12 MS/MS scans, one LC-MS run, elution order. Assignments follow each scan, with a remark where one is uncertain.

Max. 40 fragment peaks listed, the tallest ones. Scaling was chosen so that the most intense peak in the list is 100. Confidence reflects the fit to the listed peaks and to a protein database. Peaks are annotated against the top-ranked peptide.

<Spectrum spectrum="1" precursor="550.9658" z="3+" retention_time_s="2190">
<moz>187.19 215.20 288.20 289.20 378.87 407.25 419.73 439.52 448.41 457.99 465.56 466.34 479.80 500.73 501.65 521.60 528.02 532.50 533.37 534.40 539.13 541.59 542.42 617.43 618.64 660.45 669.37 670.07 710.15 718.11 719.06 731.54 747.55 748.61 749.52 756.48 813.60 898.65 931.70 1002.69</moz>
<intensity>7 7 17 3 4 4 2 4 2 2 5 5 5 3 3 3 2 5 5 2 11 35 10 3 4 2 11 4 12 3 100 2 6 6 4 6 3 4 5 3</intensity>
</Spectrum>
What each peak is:
- 756.48: y7
- 378.87: y7^2+
- 813.60: y8
- 457.99: y9^2+
- 669.37: y12^2+
- 719.06: y13^2+
- 215.20: b2
- 419.73: b7^2+
- 448.41: b8^2+
- 710.15: y13-H2O^2+
- 187.19: a2
Rank 1: TLVTH[Carbamidomethyl]QTGPDGQVIK
Est. probability: 85%
Modifications: carbamidomethylation on H5 | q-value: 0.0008 | Protein: Succinate--CoA ligase [ADP-forming] subunit beta (sucC, P80886) | Stretches of unproven order: T1-L2, T4-Q6, P9-K15

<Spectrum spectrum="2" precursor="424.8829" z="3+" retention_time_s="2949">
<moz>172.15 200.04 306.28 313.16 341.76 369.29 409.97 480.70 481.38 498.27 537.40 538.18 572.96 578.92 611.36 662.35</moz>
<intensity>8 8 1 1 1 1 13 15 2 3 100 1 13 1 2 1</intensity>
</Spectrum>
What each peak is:
- 498.27: y4
- 611.36: y5
- 480.70: y8^2+
- 537.40: y9^2+
- 572.96: y10^2+
- 200.04: b2
- 662.35: b6
- 172.15: a2
Rank 1: [Carbamidomethyl]-AAIDYAIEHGR
Est. probability: 70%

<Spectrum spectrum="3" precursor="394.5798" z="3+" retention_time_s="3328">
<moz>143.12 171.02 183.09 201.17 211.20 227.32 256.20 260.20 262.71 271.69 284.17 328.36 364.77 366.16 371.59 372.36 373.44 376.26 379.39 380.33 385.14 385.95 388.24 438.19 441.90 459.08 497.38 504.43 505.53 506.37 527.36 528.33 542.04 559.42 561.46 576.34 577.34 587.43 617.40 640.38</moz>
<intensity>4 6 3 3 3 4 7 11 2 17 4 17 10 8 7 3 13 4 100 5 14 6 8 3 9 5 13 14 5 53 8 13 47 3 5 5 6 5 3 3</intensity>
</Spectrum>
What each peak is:
- 271.69: y4^2+
- 328.36: y5^2+
- 441.90: y8^2+
- 506.37: y9^2+
- 542.04: y10^2+
- 171.02: b2
- 527.36: b6
- 640.38: b7
- 497.38: y9-H2O^2+
- 143.12: a2
Rank 1: VAEGLGLPIK[Carbamidomethyl]K
Est. probability: 30%

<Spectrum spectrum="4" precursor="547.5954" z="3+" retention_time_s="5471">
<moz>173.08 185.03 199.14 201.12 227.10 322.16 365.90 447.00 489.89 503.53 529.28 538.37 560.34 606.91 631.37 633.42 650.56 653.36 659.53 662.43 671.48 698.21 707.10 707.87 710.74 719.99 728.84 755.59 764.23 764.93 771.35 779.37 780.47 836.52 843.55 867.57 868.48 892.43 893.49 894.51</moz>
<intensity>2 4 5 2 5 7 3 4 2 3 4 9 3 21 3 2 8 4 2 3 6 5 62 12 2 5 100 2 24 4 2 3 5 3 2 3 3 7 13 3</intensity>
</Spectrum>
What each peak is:
- 560.34: y4
- 606.91: y10^2+
- 671.48: y11^2+
- 728.84: y12^2+
- 764.23: y13^2+
- 185.03: b2
- 633.42: b6
- 893.49: b8-H2O
- 894.51: b8-H2O 13C
Rank 1: LAN[Deamidated]EGFYDGLTFHR
Est. probability: 95%
Modifications: deamidation on N3 | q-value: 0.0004 | Protein: Peptidyl-prolyl cis-trans isomerase B (ppiB, P35137) | Stretches of unproven order: G5-F6, Y7-L10, T11-R14

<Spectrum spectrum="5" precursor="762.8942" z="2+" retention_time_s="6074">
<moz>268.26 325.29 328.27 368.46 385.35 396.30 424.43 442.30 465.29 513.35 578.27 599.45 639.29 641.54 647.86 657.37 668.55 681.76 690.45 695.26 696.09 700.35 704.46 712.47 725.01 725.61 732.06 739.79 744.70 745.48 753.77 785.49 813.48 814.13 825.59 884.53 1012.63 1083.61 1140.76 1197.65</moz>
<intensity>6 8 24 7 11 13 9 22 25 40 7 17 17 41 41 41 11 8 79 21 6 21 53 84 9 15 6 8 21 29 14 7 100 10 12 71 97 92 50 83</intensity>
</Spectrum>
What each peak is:
- 328.27: y3
- 385.35: y4
- 442.30: y5
- 513.35: y6
- 641.54: y7
- 712.47: y8
- 825.59: y9
- 700.35: b6
- 813.48: b7
- 884.53: b8
- 1012.63: b9
- 1083.61: b10
- 1140.76: b11
- 1197.65: b12
- 599.45: b12^2+
- 647.86: b13^2+
- 704.46: b14^2+
- 424.43: y5-H2O
- 396.30: b3-NH3
- 785.49: a7
- 753.77: p-H2O^2+
Rank 1: [Carbamidomethyl]-FAHTDAIAQAGGPLV
Est. probability: 30%
Alternatives: FAH[Carbamidomethyl]TDAIAQAGGPLV [30%]; FAHTD[Carbamidomethyl]AIAQAGGPLV [5%]
Positional isomers that this scan does not fully resolve.

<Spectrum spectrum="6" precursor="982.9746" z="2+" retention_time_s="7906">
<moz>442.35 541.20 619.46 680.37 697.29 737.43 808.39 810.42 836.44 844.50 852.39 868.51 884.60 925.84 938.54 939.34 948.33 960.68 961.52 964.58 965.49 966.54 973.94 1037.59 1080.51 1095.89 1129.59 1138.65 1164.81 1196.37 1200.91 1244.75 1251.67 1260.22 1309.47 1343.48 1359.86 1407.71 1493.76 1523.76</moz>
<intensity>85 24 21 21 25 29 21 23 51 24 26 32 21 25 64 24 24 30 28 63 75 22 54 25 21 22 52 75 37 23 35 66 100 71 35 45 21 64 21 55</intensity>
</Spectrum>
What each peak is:
- 442.35: y4
- 1129.59: y10
- 1244.75: y11
- 1407.71: y12
- 925.84: y16^2+
- 836.44: b7
- 1080.51: b9
- 1309.47: b11
- 1523.76: b13
- 810.42: y7-H2O
- 808.39: a7
- 965.49: b8-H2O or y9-NH3
- 973.94: p-H2O^2+
Rank 1: DLLSEYDFPGD[Carbamidomethyl]DVPVVK
Est. probability: 50%
Alternatives: DLLSEYDFPGDD[Carbamidomethyl]VPVVK [20%]
Positional isomers that this scan does not fully resolve.

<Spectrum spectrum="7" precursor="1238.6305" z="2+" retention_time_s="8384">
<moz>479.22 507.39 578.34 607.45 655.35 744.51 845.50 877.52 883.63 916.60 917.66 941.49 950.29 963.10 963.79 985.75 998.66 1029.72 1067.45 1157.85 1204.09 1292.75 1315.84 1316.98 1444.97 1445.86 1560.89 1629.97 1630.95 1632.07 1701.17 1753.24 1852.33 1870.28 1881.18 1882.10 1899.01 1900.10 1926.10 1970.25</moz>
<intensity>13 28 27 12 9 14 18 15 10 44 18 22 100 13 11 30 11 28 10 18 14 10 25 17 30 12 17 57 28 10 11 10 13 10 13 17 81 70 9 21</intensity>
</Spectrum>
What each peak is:
- 607.45: y5
- 744.51: y6
- 845.50: y7
- 916.60: y8
- 1029.72: y9
- 1157.85: y10
- 1315.84: y12
- 1444.97: y13
- 1629.97: y15
- 1701.17: y16
- 1899.01: y18
- 950.29: y18^2+
- 1970.25: y19
- 985.75: y19^2+
- 1067.45: y20^2+
- 507.39: b4
- 578.34: b5
- 1560.89: b15
- 1882.10: y18-NH3
- 917.66: y8 13C
- 1316.98: y12 13C
- 1445.86: y13 13C
- 1630.95: y15 13C
- 1900.10: y18 13C
Rank 1: [Delta:H(2)C(2)]-LGFYAPTAGQEASQIATHFALEK
Est. probability: 85%
Modifications: an acetaldehyde adduct on the N-terminus | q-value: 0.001 | Protein: Pyruvate dehydrogenase E1 component subunit alpha (pdhA, P21881) | Stretches of unproven order: L1-F3, P6-T7, G9-Q10, A12-S13, F19-K23

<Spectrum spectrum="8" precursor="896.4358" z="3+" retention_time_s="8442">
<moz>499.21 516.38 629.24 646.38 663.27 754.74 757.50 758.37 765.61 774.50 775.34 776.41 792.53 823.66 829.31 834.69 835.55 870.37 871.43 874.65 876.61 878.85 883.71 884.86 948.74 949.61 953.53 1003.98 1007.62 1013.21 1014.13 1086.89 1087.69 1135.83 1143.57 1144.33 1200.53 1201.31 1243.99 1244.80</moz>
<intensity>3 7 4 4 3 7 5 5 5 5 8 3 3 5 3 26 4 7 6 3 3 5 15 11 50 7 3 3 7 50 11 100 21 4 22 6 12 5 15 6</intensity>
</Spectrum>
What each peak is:
- 765.61: y7
- 1007.62: y9
- 1135.83: y10
- 834.69: y14^2+
- 948.74: y16^2+
- 1013.21: y17^2+
- 1086.89: y18^2+
- 1143.57: y19^2+
- 1200.53: y20^2+
- 1243.99: y21^2+
- 516.38: b5
- 663.27: b6
- 792.53: b7
- 499.21: b5-NH3
- 646.38: b6-NH3
- 775.34: b7-NH3
- 776.41: b7-NH3 13C
Rank 1: SNSNLFEINC[Carbamidomethyl]N[Deamidated]EEKLESFVTALK
Est. probability: 50%
Alternatives: SNSNLFEIN[Deamidated]C[Carbamidomethyl]NEEKLESFVTALK [45%]
Positional isomers that this scan does not fully resolve.
Protein: Immunity protein WapI (wapI, Q07836)

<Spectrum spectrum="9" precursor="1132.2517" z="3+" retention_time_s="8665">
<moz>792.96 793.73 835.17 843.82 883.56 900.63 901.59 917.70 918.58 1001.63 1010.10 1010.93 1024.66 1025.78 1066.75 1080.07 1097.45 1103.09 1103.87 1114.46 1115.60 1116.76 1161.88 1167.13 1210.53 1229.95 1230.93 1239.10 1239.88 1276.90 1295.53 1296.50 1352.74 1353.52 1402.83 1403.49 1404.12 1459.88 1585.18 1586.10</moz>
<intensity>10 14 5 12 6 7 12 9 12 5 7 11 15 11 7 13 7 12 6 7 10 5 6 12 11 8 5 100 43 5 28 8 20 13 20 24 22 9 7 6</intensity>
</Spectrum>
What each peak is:
- 1024.66: y10
- 1161.88: y11
- 1276.90: y12
- 793.73: y15^2+
- 843.82: y16^2+
- 917.70: y17^2+
- 1010.93: y18^2+
- 1103.09: y20^2+
- 1167.13: y22^2+
- 1210.53: y23^2+
- 1239.10: y24^2+
- 1295.53: y25^2+
- 1352.74: y26^2+
- 1403.49: y27^2+
- 1459.88: y28^2+
- 918.58: b9
- 835.17: y16-H2O^2+
- 1115.60: b12-H2O
- 1025.78: y10 13C
- 1116.76: b12-H2O 13C
Rank 1: GASC[Carbamidomethyl]TITNIGSAGGQWFTPVIN[Deamidated]HPEVAILGIGR
Est. probability: 75%
Alternatives: GASC[Carbamidomethyl]TITNIGSAGGQ[Deamidated]WFTPVINHPEVAILGIGR [10%]
Positional isomers that this scan does not fully resolve.

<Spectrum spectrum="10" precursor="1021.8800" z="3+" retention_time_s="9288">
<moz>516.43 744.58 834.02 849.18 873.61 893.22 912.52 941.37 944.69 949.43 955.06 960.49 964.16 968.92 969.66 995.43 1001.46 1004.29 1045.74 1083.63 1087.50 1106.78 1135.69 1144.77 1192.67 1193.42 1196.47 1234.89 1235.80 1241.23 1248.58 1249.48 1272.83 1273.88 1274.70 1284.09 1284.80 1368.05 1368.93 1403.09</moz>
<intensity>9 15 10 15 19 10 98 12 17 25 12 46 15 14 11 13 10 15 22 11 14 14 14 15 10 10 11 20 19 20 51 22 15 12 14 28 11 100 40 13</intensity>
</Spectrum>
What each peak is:
- 516.43: y5
- 744.58: y7
- 873.61: y8
- 944.69: y9
- 1045.74: y10
- 1144.77: y11
- 1135.69: b11
- 1234.89: b12
- 960.49: b18^2+
- 1235.80: b12 13C
Rank 1: VPTPNVSLVDLVAELNQEVTAEEVNAALK picked at isotope +1
Est. probability: 50%
Alternatives: VPTPNVSLVDLVAELN[Deamidated]QEVTAEEVNAALK [20%]; VPTPN[Deamidated]VSLVDLVAELNQEVTAEEVNAALK [5%]; VPTPNVSLVDLVAELNQ[Deamidated]EVTAEEVNAALK [5%]
Protein: Glyceraldehyde-3-phosphate dehydrogenase 1 (gapA, P09124)

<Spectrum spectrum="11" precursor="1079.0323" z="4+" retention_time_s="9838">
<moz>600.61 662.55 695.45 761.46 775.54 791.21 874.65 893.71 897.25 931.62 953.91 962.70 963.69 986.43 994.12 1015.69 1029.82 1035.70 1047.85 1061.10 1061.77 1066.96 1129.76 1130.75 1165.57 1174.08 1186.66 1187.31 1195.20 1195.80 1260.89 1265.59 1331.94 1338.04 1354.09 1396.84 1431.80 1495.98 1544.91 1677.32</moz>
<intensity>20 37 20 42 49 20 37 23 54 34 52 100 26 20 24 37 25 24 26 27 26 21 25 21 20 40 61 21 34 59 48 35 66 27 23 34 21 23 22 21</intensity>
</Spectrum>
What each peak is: -
Rank 1: unassigned

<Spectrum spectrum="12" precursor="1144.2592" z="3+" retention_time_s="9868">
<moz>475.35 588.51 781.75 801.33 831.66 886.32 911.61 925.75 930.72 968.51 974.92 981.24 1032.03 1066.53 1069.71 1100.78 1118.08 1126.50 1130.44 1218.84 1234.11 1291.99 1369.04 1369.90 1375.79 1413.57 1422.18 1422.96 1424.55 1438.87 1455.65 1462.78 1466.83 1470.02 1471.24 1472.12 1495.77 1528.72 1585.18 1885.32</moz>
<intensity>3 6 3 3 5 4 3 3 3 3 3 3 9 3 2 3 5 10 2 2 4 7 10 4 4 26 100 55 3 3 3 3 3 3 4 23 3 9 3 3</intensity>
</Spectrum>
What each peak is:
- 831.66: y7
- 930.72: y8
- 1369.04: y12
- 1470.02: y13
- 886.32: y15^2+
- 1472.12: y25^2+
- 1528.72: y26^2+
- 588.51: b5
- 781.75: b13^2+
- 1032.03: b17^2+
- 1291.99: b22-H2O^2+
- 1413.57: y24-H2O^2+ or b24-NH3^2+
- 1422.18: b24^2+ or y24^2+
- 1369.90: y12 13C
Rank 1: FDILVPITEFDRDVWN[Deamidated]TPNNIVNQLSELK
Est. probability: 55%
Alternatives: FDILVPITEFDRDVWNTPNN[Deamidated]IVNQLSELK [10%]; FDILVPITEFDRDVWNTPN[Deamidated]NIVNQLSELK [10%]
Positional isomers that this scan does not fully resolve.

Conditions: Organism(s): Bacillus subtilis subsp. subtilis str. 168. Sample details: strain: 168 trp+; material: cells; extract: trypsin digest; method: LTQ Orbitrap Elite, CID. Enzymatic digestion was performed using trypsin. Frag. method: CID. Fragments were measured at unit resolution, so match them within 0.5 m/z.